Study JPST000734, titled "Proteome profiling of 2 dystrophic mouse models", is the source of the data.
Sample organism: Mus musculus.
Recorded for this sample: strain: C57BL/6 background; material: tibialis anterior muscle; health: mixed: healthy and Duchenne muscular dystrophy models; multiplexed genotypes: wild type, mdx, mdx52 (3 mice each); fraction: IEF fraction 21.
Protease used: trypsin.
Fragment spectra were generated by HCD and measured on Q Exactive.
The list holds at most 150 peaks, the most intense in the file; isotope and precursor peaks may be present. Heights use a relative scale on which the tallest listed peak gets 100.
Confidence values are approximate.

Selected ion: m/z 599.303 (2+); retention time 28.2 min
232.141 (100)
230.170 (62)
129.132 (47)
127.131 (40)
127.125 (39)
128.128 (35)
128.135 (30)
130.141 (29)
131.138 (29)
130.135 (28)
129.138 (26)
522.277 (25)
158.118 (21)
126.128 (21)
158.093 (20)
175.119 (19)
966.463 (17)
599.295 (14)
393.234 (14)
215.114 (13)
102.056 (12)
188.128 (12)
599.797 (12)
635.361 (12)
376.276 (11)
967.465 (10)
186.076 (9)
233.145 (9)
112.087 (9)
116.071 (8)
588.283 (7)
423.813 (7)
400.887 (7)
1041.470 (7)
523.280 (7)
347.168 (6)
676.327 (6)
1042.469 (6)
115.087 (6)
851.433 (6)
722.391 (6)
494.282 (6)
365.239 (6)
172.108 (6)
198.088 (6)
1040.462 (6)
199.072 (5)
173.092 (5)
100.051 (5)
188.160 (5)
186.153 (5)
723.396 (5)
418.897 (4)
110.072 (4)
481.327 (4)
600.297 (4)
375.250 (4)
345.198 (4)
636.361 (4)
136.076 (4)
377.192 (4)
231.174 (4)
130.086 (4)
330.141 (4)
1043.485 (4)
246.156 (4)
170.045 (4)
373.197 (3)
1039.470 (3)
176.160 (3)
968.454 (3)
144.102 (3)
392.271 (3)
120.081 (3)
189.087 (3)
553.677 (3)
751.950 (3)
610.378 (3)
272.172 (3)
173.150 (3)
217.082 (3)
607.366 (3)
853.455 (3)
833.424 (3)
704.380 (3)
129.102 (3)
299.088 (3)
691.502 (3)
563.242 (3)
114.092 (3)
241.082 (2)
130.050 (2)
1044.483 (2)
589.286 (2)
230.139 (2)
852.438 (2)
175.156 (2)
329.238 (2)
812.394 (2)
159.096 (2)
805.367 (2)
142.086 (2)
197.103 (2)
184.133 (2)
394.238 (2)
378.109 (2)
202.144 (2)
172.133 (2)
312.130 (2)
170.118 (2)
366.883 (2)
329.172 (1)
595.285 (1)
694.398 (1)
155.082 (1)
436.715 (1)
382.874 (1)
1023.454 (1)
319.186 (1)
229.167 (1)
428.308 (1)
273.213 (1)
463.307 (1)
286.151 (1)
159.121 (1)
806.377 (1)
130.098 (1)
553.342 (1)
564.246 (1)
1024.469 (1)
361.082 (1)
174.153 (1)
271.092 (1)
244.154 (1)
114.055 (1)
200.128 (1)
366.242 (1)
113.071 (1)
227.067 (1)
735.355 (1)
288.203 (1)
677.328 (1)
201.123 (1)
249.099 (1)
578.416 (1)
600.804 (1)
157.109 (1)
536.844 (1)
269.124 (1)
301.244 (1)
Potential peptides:
- [TMT6plex]-YELSEDGR - 99%
PTMs: a TMT 6/10/11-plex tag on the N-terminus; Calculated monoisotopic mass: 1196.5876 Da; Intensity explained: 69%; Backbone bonds with an ion: 7 of 7; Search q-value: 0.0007; Protein match: Inactive phospholipase C-like protein 1 (Plcl1, Q3USB7); Location: 361-368; Organism: Mus musculus; Precursor neutral mass: 1196.591 Da
Interpreted peaks: 102.056 imm(E), 112.087 imm(R-NH3), 126.128 reporter ion, 127.125 reporter ion, 127.131 reporter ion, 128.128 reporter ion, 128.135 reporter ion, 129.132 reporter ion, 129.138 reporter ion, 130.135 reporter ion, 130.141 reporter ion, 131.138 reporter ion, 136.076 imm(Y), 157.109 y1-H2O, 158.093 y1-NH3, 159.096 y1-NH3+i, 175.119 y1, 189.087 internal-SE-CO, 199.072 internal-SE-H2O, 201.123 internal-LS, 215.114 y2-NH3, 217.082 internal-SE, 230.170 cleaved tag, 231.174 cleaved tag+i, 232.141 y2, 233.145 y2+i, 330.141 y3-NH3, 347.168 y3, 365.239 a1, 366.242 a1+i, 393.234 b1, 394.238 b1+i, 494.282 a2, 522.277 b2, 523.280 b2+i, 563.242 y5, 564.246 y5+i, 607.366 a3, 635.361 b3, 636.361 b3+i, 676.327 y6, 677.328 y6+i, 694.398 a4, 704.380 b4-H2O, 722.391 b4, 723.396 b4+i, 805.367 y7, 806.377 y7+i, 833.424 b5-H2O, 851.433 b5, 852.438 b5+i, 966.463 b6, 967.465 b6+i